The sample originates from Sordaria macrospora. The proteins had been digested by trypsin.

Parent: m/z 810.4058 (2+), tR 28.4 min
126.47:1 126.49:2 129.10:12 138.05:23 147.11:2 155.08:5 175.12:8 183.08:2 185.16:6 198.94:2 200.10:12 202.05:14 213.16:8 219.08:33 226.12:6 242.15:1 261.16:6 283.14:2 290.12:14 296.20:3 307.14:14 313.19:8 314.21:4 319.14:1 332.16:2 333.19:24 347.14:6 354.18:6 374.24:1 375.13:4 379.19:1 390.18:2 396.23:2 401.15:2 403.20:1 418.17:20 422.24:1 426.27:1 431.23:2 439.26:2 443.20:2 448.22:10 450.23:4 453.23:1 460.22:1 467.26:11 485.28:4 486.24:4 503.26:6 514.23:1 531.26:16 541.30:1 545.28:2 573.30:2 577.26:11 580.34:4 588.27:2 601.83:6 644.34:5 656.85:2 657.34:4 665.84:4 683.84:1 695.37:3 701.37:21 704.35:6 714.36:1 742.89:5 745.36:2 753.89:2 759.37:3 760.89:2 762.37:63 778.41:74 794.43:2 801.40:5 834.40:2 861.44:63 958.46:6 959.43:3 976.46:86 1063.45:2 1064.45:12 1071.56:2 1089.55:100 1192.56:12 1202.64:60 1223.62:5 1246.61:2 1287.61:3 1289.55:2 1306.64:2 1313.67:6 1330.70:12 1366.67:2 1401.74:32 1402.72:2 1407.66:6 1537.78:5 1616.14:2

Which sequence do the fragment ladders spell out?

The precursor at m/z 810.4058 with charge 2+ has a neutral mass of 1618.797 Da.

y series, reading in from the C-terminus, initial value water plus a proton (19.018):
y1 175.12: +156.10 = R
y3 333.19: +158.07 = a gap that fits A + S, or G + T (order open)
y4 448.22: +115.03 = D
y5 577.26: +129.04 = E
y7 762.37: +185.11 = a gap that fits G + K (order open)
y8 861.44: +99.07 = V
y9 976.46: +115.02 = D
y10 1089.55: +113.09 = L/I
y11 1202.64: +113.09 = L/I
y12 1330.70: +128.06 = Q
y13 1401.74: +71.04 = A
From the final y ion to the full peptide (MH+): 218.06 = a gap that fits A + M(+15.99), or M + S (order open)

In the b series, reading runs from the N-terminus and begins at a proton (1.007):
b2 219.08: +218.07 = a gap that fits A + M(+15.99), or M + S (order open)
b3 290.12: +71.04 = A
b4 418.17: +128.05 = Q
b5 531.26: +113.09 = L/I
b6 644.34: +113.08 = L/I
b7 759.37: +115.03 = D
b ion 1287.61: +528.24 = a gap, not read here
Difference between MH+ less water and the last b ion: 314.18 = a gap that fits K + W (order open)

These steps get as far as {218.07}AQLLDV{185.11}ED{158.07}R, leaving the gaps open. Read L as L or I.

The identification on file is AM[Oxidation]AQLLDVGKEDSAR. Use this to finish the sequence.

AM[Oxidation] accounts for the 218.07 gap (calc. 218.073).
GK accounts for the 185.11 gap (calc. 185.116).
SA accounts for the 158.07 gap (calc. 158.069).
The whole peptide comes to 1618.798 Da, against 1618.797 measured.

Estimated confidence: 0.99
Explained peaks: 175.12 (y1), 333.19 (y3), 448.22 (y4), 577.26 (y5), 762.37 (y7), 861.44 (y8), 431.23 (y8++), 976.46 (y9), 1089.55 (y10), 545.28 (y10++), 1202.64 (y11), 601.83 (y11++), 1330.70 (y12), 665.84 (y12++), 1401.74 (y13), 701.37 (y13++), 219.08 (b2), 290.12 (b3), 418.17 (b4), 531.26 (b5), 644.34 (b6), 759.37 (b7), 1287.61 (b12), 745.36 (y7-NH3), 958.46 (y9-H2O), 959.43 (y9-NH3), 1071.56 (y10-H2O), 1313.67 (y12-NH3), 656.85 (y12-H2O++), 657.34 (y12-NH3++), 155.08 (b2-CH4SO), 226.12 (b3-CH4SO), 354.18 (b4-CH4SO), 401.15 (b4-NH3), 467.26 (b5-CH4SO), 514.23 (b5-NH3), 580.34 (b6-CH4SO), 695.37 (b7-CH4SO), 1223.62 (b12-CH4SO), 714.36 (b14-H2O++), 390.18 (a4), 503.26 (a5), 778.41 (p-CH4SO++), 801.40 (p-H2O++), 200.10 (internal AQ), 242.15 (internal QL), 313.19 (internal AQL), 347.14 (internal M[Oxidation]AQ), 426.27 (internal AQLL), 460.22 (internal M[Oxidation]AQL)